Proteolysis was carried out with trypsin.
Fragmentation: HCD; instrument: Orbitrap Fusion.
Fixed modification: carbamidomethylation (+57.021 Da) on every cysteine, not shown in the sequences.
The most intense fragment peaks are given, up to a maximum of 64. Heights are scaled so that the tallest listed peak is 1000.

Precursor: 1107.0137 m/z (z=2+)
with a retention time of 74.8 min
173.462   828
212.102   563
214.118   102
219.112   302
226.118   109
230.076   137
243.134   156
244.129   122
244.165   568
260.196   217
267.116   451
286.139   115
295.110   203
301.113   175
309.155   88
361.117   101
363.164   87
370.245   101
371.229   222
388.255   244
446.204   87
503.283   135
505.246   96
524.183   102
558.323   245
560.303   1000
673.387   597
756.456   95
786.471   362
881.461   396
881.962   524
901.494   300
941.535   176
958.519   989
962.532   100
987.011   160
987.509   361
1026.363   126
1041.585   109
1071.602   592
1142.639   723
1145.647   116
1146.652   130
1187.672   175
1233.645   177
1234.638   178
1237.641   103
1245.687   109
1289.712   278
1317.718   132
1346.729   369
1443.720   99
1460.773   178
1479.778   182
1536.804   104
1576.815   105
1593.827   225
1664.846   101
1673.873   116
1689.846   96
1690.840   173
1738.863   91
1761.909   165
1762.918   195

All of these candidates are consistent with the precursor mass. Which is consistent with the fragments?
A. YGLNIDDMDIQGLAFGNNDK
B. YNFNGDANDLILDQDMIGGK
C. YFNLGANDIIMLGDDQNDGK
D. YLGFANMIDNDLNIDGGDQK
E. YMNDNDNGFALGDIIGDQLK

The answer is YMNDNDNGFALGDIIGDQLK, option E.

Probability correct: 99%
Explained peaks: int FA = 219.112; int ND = 230.076; y2 = 260.196; a2 = 267.116; int LGD = 286.139; b2 = 295.110; int GDQ = 301.113; int MND = 361.117; y3-18 = 370.245; y3-17 = 371.229; y3 = 388.255; y4 = 503.283; b4 = 524.183; y5 = 560.303; y6 = 673.387; y7 = 786.471; y8 = 901.494; y9 = 958.519; y10 = 1071.602; y11 = 1142.639; y12 = 1289.712; y13 = 1346.729; y14 = 1460.773; y16 = 1689.846; y16 M+1 = 1690.840